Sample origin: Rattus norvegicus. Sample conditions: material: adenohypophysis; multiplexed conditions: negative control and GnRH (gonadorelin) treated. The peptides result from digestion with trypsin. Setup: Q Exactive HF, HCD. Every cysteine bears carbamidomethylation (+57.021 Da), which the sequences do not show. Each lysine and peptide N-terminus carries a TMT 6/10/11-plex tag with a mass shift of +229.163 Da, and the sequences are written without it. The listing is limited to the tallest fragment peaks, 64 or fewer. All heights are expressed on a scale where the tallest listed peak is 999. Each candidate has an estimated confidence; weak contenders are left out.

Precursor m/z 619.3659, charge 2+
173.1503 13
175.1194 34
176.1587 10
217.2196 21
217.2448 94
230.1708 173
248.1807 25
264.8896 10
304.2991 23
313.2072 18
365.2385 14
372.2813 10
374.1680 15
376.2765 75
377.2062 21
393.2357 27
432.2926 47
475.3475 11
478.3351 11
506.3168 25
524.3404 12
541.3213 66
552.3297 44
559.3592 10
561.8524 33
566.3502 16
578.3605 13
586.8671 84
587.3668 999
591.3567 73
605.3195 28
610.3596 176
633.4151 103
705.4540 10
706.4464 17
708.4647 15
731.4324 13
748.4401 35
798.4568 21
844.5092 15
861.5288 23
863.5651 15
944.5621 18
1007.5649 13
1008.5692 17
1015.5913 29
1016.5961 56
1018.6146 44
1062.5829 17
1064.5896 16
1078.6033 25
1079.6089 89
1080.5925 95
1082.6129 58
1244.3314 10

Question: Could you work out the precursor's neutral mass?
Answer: The m/z less the proton mass (1.00728), all multiplied by 2, is 1236.717 Da.

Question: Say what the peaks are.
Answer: 230.1708: tag ion, 376.2765: y(1), 377.2062: b(1), 475.3475: y(2), 541.3213: b(3)-CH4SO, 559.3592: y(3)-NH3, 587.3668: prec-CH4SO++, 605.3195: b(3), 610.3596: prec-H2O++, 633.4151: y(4), 748.4401: y(5), 798.4568: b(6)-CH4SO, 844.5092: y(6)-NH3, 861.5288: y(6)

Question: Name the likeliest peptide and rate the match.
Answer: M(+15.99)LDGTVK - 0.99

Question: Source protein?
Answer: Talin 1 (Tln1, G3V852), residues 92 to 98.